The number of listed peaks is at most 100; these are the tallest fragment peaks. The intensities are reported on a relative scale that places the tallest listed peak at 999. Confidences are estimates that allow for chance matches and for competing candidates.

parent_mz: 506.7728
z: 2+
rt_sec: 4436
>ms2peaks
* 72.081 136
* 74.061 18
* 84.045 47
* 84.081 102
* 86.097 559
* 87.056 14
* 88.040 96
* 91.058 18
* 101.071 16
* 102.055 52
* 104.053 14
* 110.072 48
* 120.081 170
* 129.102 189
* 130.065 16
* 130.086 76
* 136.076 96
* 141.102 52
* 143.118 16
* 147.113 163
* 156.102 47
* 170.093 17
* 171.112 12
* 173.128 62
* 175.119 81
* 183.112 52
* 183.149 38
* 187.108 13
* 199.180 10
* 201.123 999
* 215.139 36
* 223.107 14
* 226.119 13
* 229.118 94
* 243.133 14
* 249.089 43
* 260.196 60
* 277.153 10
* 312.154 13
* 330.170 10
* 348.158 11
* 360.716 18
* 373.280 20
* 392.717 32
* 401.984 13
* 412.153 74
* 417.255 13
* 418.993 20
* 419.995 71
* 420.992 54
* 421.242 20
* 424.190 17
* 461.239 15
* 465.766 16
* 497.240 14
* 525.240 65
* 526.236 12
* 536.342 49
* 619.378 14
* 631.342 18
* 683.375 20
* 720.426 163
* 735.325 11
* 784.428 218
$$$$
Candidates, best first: {"DITM(+15.99)YLIK": 0.99}
Mods: oxidation on M4
Elemental formula: C46H77N9O14S
Calculated monoisotopic mass: 1011.5311 Da
Error: -0.0 ppm
Intensity explained: 72%
Bond coverage: 6 of 7
Source protein: Actin-related protein 2 (100114960, A0A7M7IVT2)
Location: 200-207
Protein's organism: Nasonia vitripennis
Measured neutral mass: 1011.531 Da
Assignments: 147.113 [y1], 260.196 [y2], 373.280 [y3], 536.342 [y4], 683.375 [y5], 784.428 [y6], 392.717 [y6++], 229.118 [b2], 330.170 [b3], 129.102 [y1-H2O], 130.086 [y1-NH3], 619.378 [y5-CH4SO], 720.426 [y6-CH4SO], 360.716 [y6-CH4SO++], 312.154 [b3-H2O], 88.040 [a1], 201.123 [a2], 215.139 [internal-IT], 249.089 [internal-TM(+15.99)], 277.153 [internal-YL], 412.153 [internal-TM(+15.99)Y], 424.190 [internal-M(+15.99)YL], 525.240 [internal-ITM(+15.99)Y], 74.061 [imm T], 84.081 [imm K-NH3], 86.097 [imm L/I], 104.053 [imm M], 136.076 [imm Y]

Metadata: The sample originates from Nasonia vitripennis. The protease here was trypsin. Acquisition instrument: Q Exactive HF.